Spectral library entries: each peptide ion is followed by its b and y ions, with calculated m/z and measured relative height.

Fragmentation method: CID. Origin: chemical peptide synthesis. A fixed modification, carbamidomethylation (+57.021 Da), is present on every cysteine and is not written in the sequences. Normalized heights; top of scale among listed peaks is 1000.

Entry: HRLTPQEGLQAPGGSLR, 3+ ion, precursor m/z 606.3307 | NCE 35
175.119 <3> (y1) / 188.121 <2> (y3++) / 204.129 <1> (b3++) / 245.143 <4> (y5++) / 288.203 <5> (y2) / 293.669 <170> (y6++) /
294.167 <170> (b2) / 303.180 <2> (b5++) / 329.188 <34> (y7++) / 367.209 <35> (b6++) / 375.235 <16> (y3) / 393.217 <21> (y8++) /
407.251 <15> (b3) / 432.257 <120> (y4) / 449.759 <11> (y9++) / 460.241 <145> (b8++) / 478.270 <20> (y10++) / 489.278 <89> (y5) /
508.299 <194> (b4) / 516.783 <501> (b9++) / 542.791 <35> (y11++) / 580.812 <831> (b10++) / 586.331 <1000> (y6) / 616.331 <385> (b11++) /
655.347 <195> (y13++) / 657.368 <351> (y7) / 664.857 <46> (b12++) / 693.368 <25> (b13++) / 705.870 <15> (y14++) / 733.410 <38> (b6) /
762.412 <19> (y15++) / 765.395 <13> (b15++) / 785.426 <245> (y8) / 821.937 <13> (b16++) / 840.463 <12> (y16++) / 862.453 <50> (b7) /
898.510 <17> (y9) / 919.474 <37> (b8) / 955.532 <33> (y10) / 1032.558 <60> (b9) / 1084.575 <13> (y11) / 1160.617 <16> (b10) /
1212.633 <1> (y12) / 1231.654 <48> (b11) / 1309.686 <1> (y13) / 1328.707 <1> (b12) / 1385.728 <1> (b13)

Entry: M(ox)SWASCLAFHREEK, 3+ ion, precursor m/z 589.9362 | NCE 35
203.103 <2> (y3++) / 235.075 <83> (b2) / 276.155 <54> (y2) / 281.153 <3> (y4++) / 349.683 <23> (y5++) / 405.198 <16> (y3) /
421.154 <141> (b3) / 423.217 <52> (y6++) / 458.735 <38> (y7++) / 492.191 <35> (b4) / 515.277 <67> (y8++) / 561.299 <87> (y4) /
579.223 <80> (b5) / 595.293 <13> (y9++) / 604.255 <9> (b10++) / 638.809 <345> (y10++) / 674.327 <1000> (y11++) / 682.305 <16> (b11++) /
698.358 <21> (y5) / 739.254 <32> (b6) / 746.827 <172> (b12++) / 767.367 <902> (y12++) / 810.883 <297> (y13++) / 811.348 <297> (b13++) /
845.426 <19> (y6) / 852.338 <11> (b7) / 916.464 <32> (y7) / 923.375 <8> (b8) / 1029.548 <6> (y8) / 1189.578 <1> (y9) /
1276.610 <2> (y10)

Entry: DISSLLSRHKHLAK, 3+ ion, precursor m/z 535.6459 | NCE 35
166.121 <2> (y3++) / 218.150 <20> (y2) / 229.118 <70> (b2) / 316.150 <20> (b3) / 331.234 <14> (y3) / 367.227 <13> (y6++) /
403.182 <9> (b4) / 445.278 <14> (y7++) / 468.293 <53> (y4) / 488.794 <122> (y8++) / 505.275 <36> (b9++) / 516.266 <124> (b5) /
545.336 <53> (y9++) / 569.322 <45> (b10++) / 596.388 <20> (y5) / 601.878 <52> (y10++) / 629.350 <21> (b6) / 637.852 <24> (b11++) /
645.394 <225> (y11++) / 688.910 <1000> (y12++) / 694.394 <60> (b12++) / 716.383 <12> (b7) / 729.912 <225> (b13++) / 733.447 <17> (y6) /
745.452 <14> (y13++) / 872.484 <10> (b8) / 889.548 <1> (y7) / 976.580 <1> (y8) / 1009.543 <4> (b9) / 1089.664 <1> (y9) /
1137.637 <5> (b10) / 1202.748 <1> (y10) / 1274.696 <1> (b11)

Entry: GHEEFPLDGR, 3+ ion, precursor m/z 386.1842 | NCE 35
174.087 <7> (y3++) / 175.119 <29> (y1) / 195.088 <6> (b2) / 227.090 <9> (b4++) / 232.140 <58> (y2) / 279.156 <1000> (y5++) /
324.130 <8> (b3) / 347.167 <523> (y3) / 349.151 <504> (b6++) / 352.690 <18> (y6++) / 405.693 <422> (b7++) / 417.211 <2> (y7++) /
453.173 <42> (b4) / 460.251 <254> (y4) / 463.206 <59> (b8++) / 491.717 <3> (b9++) / 550.262 <7> (y9++) / 557.304 <201> (y5) /
600.241 <429> (b5) / 697.294 <18> (b6) / 810.378 <2> (b7)

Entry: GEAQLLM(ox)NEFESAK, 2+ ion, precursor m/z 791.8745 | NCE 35
218.150 <1> (y2) / 258.108 <63> (b3) / 305.182 <166> (y3) / 386.167 <54> (b4) / 434.225 <134> (y4) / 486.211 <10> (y8++) /
499.251 <196> (b5) / 542.753 <19> (y9++) / 581.293 <237> (y5) / 599.295 <43> (y10++) / 612.335 <247> (b6) / 663.324 <304> (y11++) /
698.842 <477> (y12++) / 710.336 <120> (y6) / 759.371 <414> (b7) / 763.364 <27> (y13++) / 824.378 <505> (y7) / 873.413 <37> (b8) /
971.414 <913> (y8) / 1002.456 <120> (b9) / 1084.498 <1000> (y9) / 1149.525 <99> (b10) / 1197.582 <443> (y10) / 1278.567 <207> (b11) /
1325.641 <30> (y11) / 1365.599 <62> (b12) / 1396.678 <8> (y12) / 1436.636 <121> (b13)

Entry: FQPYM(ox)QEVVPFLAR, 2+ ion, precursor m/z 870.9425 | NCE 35
246.156 <2> (y2) / 276.134 <12> (b2) / 359.240 <5> (y3) / 373.187 <1> (b3) / 401.253 <1> (y7++) / 506.309 <3> (y4) /
536.250 <11> (b4) / 603.321 <266> (y10++) / 603.361 <266> (y5) / 683.286 <10> (b5) / 684.853 <4> (y11++) / 702.430 <73> (y6) /
733.379 <1000> (y12++) / 797.408 <4> (y13++) / 801.498 <30> (y7) / 811.344 <10> (b6) / 930.541 <21> (y8) / 940.387 <10> (b7) /
1039.455 <43> (b8) / 1058.599 <31> (y9) / 1138.524 <152> (b9) / 1205.635 <20> (y10) / 1235.577 <2> (b10) / 1368.698 <7> (y11) /
1382.645 <7> (b11) / 1465.751 <129> (y12) / 1495.729 <9> (b12) / 1566.766 <8> (b13)

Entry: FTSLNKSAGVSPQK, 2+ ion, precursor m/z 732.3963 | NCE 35
249.123 <47> (b2) / 275.171 <46> (y2) / 336.155 <35> (b3) / 372.224 <559> (y3) / 387.211 <13> (y8++) / 425.227 <21> (b8++) /
449.239 <32> (b4) / 451.259 <26> (y9++) / 459.256 <828> (y4) / 503.272 <12> (b10++) / 508.280 <67> (y10++) / 558.325 <108> (y5) /
563.282 <112> (b5) / 564.822 <146> (y11++) / 595.314 <32> (b12++) / 608.338 <877> (y12++) / 615.346 <396> (y6) / 658.862 <205> (y13++) /
659.344 <180> (b13++) / 686.383 <354> (y7) / 691.377 <137> (b6) / 773.415 <1000> (y8) / 778.409 <129> (b7) / 849.446 <176> (b8) /
901.510 <437> (y9) / 906.468 <52> (b9) / 1005.536 <650> (b10) / 1015.553 <552> (y10) / 1092.568 <501> (b11) / 1128.637 <91> (y11) /
1189.621 <31> (b12) / 1215.669 <190> (y12) / 1316.717 <6> (y13) / 1317.680 <104> (b13)

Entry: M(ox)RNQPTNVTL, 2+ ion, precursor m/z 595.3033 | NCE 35
233.150 <211> (y2) / 304.144 <12> (b2) / 322.153 <1> (b5++) / 332.218 <33> (y3) / 372.677 <5> (b6++) / 418.187 <13> (b3) /
429.698 <26> (b7++) / 446.261 <20> (y4) / 479.232 <541> (b8++) / 529.756 <1000> (b9++) / 546.245 <271> (b4) / 547.309 <54> (y5) /
643.298 <10> (b5) / 644.361 <221> (y6) / 744.346 <64> (b6) / 772.420 <14> (y7) / 858.389 <107> (b7) / 886.463 <11> (y8) /
957.457 <443> (b8) / 1042.564 <4> (y9) / 1058.505 <6> (b9)

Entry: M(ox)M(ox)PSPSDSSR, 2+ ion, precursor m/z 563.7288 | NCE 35
175.119 <2> (y1) / 262.151 <4> (y2) / 295.078 <230> (b2) / 324.651 <2> (y6++) / 349.183 <50> (y3) / 368.167 <1> (y7++) /
392.131 <3> (b3) / 416.693 <33> (y8++) / 464.210 <10> (y4) / 479.163 <46> (b4) / 490.211 <20> (y9++) / 551.242 <6> (y5) /
648.295 <146> (y6) / 663.248 <3> (b6) / 735.327 <27> (y7) / 778.275 <37> (b7) / 832.380 <1000> (y8) / 865.307 <3> (b8) /
952.339 <3> (b9) / 979.415 <8> (y9)

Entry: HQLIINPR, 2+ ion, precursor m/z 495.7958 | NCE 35
175.119 <33> (y1) / 250.153 <21> (y4++) / 266.125 <264> (b2) / 272.172 <131> (y2) / 303.192 <31> (b5++) / 306.695 <14> (y5++) /
360.214 <9> (b6++) / 363.237 <2> (y6++) / 379.209 <88> (b3) / 386.215 <101> (y3) / 427.266 <78> (y7++) / 499.299 <30> (y4) /
605.377 <40> (b5) / 612.383 <306> (y5) / 719.420 <373> (b6) / 725.467 <1000> (y6) / 816.473 <14> (b7) / 853.525 <313> (y7)

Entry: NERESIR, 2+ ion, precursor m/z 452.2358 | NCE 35
175.119 <468> (y1) / 244.093 <53> (b2) / 265.122 <7> (b4++) / 288.203 <74> (y2) / 308.638 <12> (b5++) / 330.693 <1000> (y5++) /
365.180 <15> (b6++) / 375.235 <405> (y3) / 395.214 <84> (y6++) / 400.194 <128> (b3) / 504.278 <329> (y4) / 529.237 <234> (b4) /
616.269 <162> (b5) / 660.379 <34> (y5) / 729.353 <604> (b6) / 789.421 <36> (y6)